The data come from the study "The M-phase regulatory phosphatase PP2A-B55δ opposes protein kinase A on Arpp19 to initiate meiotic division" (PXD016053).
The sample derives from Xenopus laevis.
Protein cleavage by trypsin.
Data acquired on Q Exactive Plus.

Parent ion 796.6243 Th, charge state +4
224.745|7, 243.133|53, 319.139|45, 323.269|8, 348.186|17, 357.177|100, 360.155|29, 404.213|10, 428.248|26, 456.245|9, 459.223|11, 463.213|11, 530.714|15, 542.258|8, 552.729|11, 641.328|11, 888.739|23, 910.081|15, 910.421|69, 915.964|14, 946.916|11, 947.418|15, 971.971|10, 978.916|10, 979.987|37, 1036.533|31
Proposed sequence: IENVPFDVTVLHESPAM[+15.9949]AAQHGM[+15.9949]VDDGSGK [0.60]
Peak labels: 348.186 y4, 463.213 y5, 978.916 y19²⁺, 910.081 y26³⁺, 243.133 b2, 357.177 b3, 456.245 b4, 946.916 y19-CH4SO²⁺, 428.248 a4, 360.155 internal PFD, 459.223 internal VPFD, 947.418 y19-CH4SO²⁺ isotope